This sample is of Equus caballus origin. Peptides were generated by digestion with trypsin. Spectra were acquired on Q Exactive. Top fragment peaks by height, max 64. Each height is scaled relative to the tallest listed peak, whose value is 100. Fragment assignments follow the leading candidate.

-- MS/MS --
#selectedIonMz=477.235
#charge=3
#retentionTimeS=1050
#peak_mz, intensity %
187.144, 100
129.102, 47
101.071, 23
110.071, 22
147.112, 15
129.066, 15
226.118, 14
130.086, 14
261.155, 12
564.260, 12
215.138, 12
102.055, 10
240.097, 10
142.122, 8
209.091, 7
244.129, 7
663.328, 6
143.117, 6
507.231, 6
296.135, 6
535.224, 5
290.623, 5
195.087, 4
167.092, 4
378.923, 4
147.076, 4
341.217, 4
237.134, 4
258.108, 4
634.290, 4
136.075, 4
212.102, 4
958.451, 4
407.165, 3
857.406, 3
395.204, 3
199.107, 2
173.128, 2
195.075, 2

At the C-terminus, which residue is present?
K, lysine.

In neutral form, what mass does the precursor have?
1428.683 Da, i.e. (m/z − 1.00728) × 3.

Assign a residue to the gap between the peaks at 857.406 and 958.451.
The separation is 101.045, consistent with threonine (T) at residue mass 101.048.

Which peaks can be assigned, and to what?
147.11 -> y1 | 261.16 -> y2 | 564.26 -> y5 | 663.33 -> y6 | 857.41 -> y8 | 958.45 -> y9 | 215.14 -> b2 | 129.10 -> y1-H2O | 130.09 -> y1-NH3 | 244.13 -> y2-NH3 | 187.14 -> a2 | 167.09 -> internal GH-CO | 195.09 -> internal GH | 237.13 -> internal HV | 240.10 -> internal EQ-H2O | 258.11 -> internal EQ | 296.14 -> internal TGH | 395.20 -> internal TGHV | 101.07 -> imm. Q | 102.06 -> imm. E | 110.07 -> imm. H

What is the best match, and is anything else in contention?
#1 TLEQTGHVSSENK	0.99

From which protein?
IQ motif containing GTPase activating protein 2 (IQGAP2, F6V6L8), residues 1379 to 1391; the same sequence is also encoded elsewhere (other genes: 1).

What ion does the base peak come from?
For m/z 187.144, the assignment is a2: the first 2 residues (TL), charge 1+, minus CO.